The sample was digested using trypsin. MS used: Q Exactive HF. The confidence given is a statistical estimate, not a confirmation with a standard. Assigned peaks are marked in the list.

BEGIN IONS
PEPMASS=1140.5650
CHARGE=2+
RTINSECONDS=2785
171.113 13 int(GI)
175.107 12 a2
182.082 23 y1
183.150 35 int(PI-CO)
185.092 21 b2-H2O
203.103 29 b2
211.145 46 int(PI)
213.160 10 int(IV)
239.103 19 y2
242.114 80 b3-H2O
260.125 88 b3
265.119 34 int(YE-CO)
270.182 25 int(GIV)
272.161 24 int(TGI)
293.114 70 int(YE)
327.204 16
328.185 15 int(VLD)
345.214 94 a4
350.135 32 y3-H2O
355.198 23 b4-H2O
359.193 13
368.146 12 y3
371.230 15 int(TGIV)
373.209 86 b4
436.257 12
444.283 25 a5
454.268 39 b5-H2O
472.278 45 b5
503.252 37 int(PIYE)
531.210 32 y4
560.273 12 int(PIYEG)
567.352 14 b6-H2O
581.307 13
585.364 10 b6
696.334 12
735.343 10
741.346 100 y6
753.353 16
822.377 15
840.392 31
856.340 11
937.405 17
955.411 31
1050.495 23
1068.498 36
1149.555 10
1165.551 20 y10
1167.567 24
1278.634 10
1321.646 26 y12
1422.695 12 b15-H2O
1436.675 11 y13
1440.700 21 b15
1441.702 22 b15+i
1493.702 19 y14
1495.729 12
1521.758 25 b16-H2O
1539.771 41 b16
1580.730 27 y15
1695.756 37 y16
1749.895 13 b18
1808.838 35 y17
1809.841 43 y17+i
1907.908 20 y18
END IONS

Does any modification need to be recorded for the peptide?
No reportable modification.

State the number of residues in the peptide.
The peptide has 22 residues.

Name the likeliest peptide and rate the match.
TTGIVLDSGDGVSHTVPIYEGY - almost certain, 99%

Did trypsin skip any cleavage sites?
Missed sites: 0.

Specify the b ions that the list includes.
b2, b3, b4, b5, b6, b15, b16 and b18.

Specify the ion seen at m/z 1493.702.
The ion observed at m/z 1493.702 is y14. It represents the last 14 residues (GDGVSHTVPIYEGY), charge 1+.